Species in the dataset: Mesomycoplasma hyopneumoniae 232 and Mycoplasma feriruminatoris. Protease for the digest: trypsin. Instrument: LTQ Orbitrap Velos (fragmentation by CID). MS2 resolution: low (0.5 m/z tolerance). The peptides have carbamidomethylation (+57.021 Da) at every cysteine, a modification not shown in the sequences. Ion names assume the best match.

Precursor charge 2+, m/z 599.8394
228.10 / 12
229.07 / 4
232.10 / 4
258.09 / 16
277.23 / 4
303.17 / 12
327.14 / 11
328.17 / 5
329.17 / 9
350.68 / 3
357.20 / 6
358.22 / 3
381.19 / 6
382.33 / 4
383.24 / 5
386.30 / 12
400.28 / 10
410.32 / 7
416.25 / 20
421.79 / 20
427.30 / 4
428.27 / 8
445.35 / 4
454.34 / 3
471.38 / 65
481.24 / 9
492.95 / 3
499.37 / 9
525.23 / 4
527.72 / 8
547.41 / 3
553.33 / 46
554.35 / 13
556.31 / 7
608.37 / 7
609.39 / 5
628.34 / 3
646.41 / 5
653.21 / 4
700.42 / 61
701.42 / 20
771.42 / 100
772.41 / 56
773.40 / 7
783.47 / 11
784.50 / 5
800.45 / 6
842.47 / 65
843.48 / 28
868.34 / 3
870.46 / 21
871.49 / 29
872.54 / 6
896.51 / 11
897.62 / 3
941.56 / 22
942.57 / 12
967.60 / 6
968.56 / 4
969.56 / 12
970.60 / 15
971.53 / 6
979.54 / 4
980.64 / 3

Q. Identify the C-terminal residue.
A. R, arginine.

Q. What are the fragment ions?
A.
232.10,y2
303.17,y3
416.25,y4
553.33,y5
700.42,y6
350.68,y6++
771.42,y7
386.30,y7++
842.47,y8
421.79,y8++
941.56,y9
471.38,y9++
556.31,y11++
258.09,b3
357.20,b4
428.27,b5
499.37,b6
646.41,b7
783.47,b8
896.51,b9
967.60,b10
410.32,b5-H2O
481.24,b6-H2O
628.34,b7-H2O
329.17,a4
400.28,a5
554.35,y5 isotope
701.42,y6 isotope
772.41,y7 isotope
784.50,b8 isotope
843.48,y8 isotope
897.62,b9 isotope
942.57,y9 isotope
968.56,b10 isotope

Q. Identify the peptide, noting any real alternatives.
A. SGIVAAFHLAGR (99%)

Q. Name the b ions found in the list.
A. b3, b4, b5, b6, b7, b8, b9 and b10.

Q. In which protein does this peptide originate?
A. NADH oxidase (NOxase) (nox, Q601A3, Mesomycoplasma hyopneumoniae), residues 308 to 319.